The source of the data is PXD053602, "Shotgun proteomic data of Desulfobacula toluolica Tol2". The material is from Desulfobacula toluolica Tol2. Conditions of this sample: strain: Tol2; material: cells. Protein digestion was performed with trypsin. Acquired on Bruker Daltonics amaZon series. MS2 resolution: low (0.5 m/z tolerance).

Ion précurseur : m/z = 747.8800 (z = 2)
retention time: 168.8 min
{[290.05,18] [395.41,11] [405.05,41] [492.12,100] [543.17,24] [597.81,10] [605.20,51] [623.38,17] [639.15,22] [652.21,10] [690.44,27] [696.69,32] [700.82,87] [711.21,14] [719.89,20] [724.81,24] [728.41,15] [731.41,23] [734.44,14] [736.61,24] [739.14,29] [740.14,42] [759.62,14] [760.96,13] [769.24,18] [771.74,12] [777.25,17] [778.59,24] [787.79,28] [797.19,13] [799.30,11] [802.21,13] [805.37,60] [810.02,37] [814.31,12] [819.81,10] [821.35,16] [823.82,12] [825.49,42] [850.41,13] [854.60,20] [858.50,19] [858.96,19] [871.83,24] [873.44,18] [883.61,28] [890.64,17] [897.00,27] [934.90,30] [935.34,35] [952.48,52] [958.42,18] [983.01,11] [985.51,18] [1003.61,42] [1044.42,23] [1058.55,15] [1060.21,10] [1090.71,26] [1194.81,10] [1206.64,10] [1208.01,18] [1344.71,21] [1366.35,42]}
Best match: ALNMLFSLLSDDR
Conf.: 50%
Could also be: ALNMLFSILSDDR 50%
Observed mass: 1493.745 Da
Annotation under the best match:
- y2+, 290.05
- y3+, 405.05
- y4+, 492.12
- b5+, 543.17
- y5+, 605.20
- b6+, 690.44
- p-H2O++, 739.14
- b7+, 777.25
- y7+, 805.37
- b8-NH3+, 873.44
- b8+, 890.64
- y8+, 952.48
- b9-H2O+, 985.51
- b9+, 1003.61
- b10+, 1090.71